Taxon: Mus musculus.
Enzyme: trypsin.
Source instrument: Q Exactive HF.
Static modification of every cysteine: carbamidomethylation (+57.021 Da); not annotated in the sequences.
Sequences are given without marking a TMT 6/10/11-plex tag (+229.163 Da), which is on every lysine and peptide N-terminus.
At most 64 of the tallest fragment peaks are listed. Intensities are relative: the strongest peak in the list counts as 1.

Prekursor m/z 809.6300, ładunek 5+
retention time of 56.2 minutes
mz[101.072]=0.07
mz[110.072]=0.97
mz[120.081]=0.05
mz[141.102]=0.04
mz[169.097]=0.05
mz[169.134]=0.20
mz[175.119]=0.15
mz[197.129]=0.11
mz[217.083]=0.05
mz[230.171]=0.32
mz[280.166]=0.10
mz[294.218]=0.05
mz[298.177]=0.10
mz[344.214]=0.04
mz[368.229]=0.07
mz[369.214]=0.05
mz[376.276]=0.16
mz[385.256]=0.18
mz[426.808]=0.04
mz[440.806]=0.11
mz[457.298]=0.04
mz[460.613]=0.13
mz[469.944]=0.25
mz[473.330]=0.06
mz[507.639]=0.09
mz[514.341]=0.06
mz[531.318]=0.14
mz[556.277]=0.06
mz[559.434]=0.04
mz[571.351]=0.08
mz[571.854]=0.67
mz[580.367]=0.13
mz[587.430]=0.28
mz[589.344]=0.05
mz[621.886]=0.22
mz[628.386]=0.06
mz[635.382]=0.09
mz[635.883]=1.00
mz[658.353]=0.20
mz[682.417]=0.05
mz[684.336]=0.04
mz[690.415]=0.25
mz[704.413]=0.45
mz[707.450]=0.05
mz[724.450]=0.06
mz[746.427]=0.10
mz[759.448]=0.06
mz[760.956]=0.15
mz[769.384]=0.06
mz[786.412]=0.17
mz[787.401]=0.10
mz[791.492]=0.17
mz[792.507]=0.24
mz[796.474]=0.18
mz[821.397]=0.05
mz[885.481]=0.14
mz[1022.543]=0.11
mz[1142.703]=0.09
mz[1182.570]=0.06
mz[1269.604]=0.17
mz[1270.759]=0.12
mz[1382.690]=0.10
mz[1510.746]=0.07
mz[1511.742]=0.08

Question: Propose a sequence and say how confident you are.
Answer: KPPVFDQHLAPVTASEGDSVQLSCHVQGSEPIR
How sure: near certain

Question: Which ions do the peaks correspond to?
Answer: 101.072 -> Q immonium, 110.072 -> H immonium, 120.081 -> F immonium, 141.102 -> internal AP-CO, 169.097 -> internal AP, 169.134 -> internal PV-CO, 175.119 -> y(1)+, 197.129 -> internal PV, 217.083 -> internal SE, 230.171 -> intact tag, 280.166 -> internal PVT-H2O, 294.218 -> b(1)++, 298.177 -> internal PVT, 368.229 -> y(3)-NH3+, 369.214 -> internal APVT, 385.256 -> y(3)+, 440.806 -> b(4)++, 469.944 -> b(8)+++, 507.639 -> b(9)+++, 514.341 -> b(5)++, 531.318 -> b(10)+++, 556.277 -> internal PPVFD, 559.434 -> a(1)+, 571.854 -> b(6)++, 587.430 -> b(1)+, 635.883 -> b(7)++, 658.353 -> y(6)+, 684.336 -> internal PPVFDQ, 704.413 -> b(8)++, 760.956 -> b(9)++, 769.384 -> y(7)-NH3+, 786.412 -> y(7)+, 796.474 -> b(10)++, 885.481 -> y(8)+, 1022.543 -> y(9)+, 1142.703 -> b(6)+, 1182.570 -> y(10)+, 1269.604 -> y(11)+, 1270.759 -> b(7)+, 1382.690 -> y(12)+, 1510.746 -> y(13)+, 1511.742 -> y(13)+ isotope

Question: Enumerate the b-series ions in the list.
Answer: b1, b4, b5, b6, b7, b8, b9 and b10.

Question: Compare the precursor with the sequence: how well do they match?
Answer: Calculation gives m/z 809.6261, hence an error of +4.8 ppm.